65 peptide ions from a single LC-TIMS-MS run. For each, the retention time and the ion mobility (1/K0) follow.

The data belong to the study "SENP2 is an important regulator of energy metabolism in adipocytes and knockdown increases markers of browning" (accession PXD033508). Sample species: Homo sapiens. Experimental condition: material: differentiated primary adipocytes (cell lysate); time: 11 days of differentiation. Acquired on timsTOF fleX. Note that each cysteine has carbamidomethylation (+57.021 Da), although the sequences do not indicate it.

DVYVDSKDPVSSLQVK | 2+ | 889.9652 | 29.8 min | 1.072
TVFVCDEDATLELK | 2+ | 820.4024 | 41.4 min | 1.040
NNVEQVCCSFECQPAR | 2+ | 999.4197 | 23.7 min | 1.087
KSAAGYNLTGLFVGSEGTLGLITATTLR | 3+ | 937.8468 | 79.3 min | 1.199
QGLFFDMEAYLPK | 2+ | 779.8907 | 79.2 min | 1.027
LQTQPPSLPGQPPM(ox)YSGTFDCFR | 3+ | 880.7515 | 48.4 min | 0.933
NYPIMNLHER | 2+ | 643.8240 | 23.2 min | 0.933
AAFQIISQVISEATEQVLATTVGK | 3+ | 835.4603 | 82.0 min | 1.027
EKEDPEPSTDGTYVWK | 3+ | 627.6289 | 20.7 min | 0.828
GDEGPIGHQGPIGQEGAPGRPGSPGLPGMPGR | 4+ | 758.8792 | 29.1 min | 0.964
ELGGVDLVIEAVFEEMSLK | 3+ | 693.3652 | 81.5 min | 0.916
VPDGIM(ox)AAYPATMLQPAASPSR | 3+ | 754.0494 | 44.4 min | 0.955
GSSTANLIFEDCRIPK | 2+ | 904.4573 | 36.1 min | 1.134
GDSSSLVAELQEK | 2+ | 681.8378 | 32.4 min | 0.936
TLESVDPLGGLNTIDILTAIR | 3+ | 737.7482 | 80.0 min | 0.906
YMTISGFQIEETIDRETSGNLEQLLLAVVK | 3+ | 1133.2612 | 80.7 min | 1.077
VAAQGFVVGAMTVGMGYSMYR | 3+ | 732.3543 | 72.4 min | 0.988
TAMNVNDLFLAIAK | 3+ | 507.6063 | 74.4 min | 0.769
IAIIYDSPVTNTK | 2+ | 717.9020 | 33.0 min | 0.973
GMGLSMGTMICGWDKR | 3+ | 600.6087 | 52.1 min | 0.847
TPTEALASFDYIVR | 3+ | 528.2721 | 57.7 min | 0.819
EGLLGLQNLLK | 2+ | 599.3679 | 66.6 min | 0.901
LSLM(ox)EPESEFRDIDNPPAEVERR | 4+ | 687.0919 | 38.4 min | 0.908
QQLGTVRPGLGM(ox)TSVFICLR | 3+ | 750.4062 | 48.1 min | 0.913
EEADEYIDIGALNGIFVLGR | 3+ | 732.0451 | 79.7 min | 0.976
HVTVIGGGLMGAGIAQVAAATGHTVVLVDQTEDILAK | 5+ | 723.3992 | 79.6 min | 0.987
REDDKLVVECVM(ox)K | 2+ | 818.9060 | 9.9 min | 1.011
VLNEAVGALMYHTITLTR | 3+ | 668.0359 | 65.8 min | 0.930
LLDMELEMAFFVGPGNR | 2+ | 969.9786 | 79.9 min | 1.210
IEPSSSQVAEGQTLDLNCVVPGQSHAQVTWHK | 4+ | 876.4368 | 39.1 min | 0.987
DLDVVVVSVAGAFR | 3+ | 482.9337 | 77.4 min | 0.814
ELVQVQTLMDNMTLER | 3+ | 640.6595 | 67.4 min | 0.853
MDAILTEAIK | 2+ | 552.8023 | 37.8 min | 0.842
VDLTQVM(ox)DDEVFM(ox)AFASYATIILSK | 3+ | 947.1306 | 81.4 min | 1.129
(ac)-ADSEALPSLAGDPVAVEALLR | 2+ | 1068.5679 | 79.9 min | 1.235
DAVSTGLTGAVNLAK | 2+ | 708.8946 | 38.0 min | 1.025
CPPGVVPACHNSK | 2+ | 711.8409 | 6.8 min | 0.965
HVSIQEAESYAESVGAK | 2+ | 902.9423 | 38.1 min | 1.116
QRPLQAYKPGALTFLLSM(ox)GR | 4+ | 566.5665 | 50.2 min | 0.865
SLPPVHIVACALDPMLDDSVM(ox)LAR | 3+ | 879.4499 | 75.4 min | 0.946
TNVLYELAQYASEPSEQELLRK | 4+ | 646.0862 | 74.0 min | 0.860
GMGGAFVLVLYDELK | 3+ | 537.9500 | 79.8 min | 0.849
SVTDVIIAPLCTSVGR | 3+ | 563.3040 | 52.0 min | 0.864
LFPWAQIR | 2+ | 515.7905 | 54.1 min | 0.833
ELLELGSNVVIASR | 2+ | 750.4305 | 48.0 min | 1.010
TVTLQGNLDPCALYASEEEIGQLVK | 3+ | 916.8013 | 77.6 min | 1.086
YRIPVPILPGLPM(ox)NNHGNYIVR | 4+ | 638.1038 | 52.6 min | 0.913
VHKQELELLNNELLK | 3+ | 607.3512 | 37.9 min | 0.839
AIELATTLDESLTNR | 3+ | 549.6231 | 50.5 min | 0.800
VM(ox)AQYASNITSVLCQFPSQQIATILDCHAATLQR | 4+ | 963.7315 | 79.2 min | 1.113
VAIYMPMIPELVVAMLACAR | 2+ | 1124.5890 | 81.7 min | 1.263
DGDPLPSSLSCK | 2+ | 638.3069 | 21.6 min | 0.895
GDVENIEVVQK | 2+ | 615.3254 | 15.7 min | 0.895
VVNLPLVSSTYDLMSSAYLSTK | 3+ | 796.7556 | 80.0 min | 1.013
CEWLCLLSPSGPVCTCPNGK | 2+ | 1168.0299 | 63.2 min | 1.218
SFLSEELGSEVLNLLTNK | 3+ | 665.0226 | 80.6 min | 0.916
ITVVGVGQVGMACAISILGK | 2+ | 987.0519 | 79.4 min | 1.162
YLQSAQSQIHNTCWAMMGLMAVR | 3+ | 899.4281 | 64.0 min | 1.107
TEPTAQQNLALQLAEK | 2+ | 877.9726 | 35.7 min | 1.071
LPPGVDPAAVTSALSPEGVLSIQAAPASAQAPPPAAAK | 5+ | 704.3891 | 67.6 min | 1.022
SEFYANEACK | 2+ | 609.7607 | 9.3 min | 0.879
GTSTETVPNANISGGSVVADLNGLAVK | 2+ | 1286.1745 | 54.8 min | 1.286
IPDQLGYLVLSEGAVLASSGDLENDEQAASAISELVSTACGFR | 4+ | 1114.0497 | 81.2 min | 1.264
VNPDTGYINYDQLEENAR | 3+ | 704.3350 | 37.5 min | 0.912
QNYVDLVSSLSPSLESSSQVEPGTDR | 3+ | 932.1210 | 58.9 min | 0.983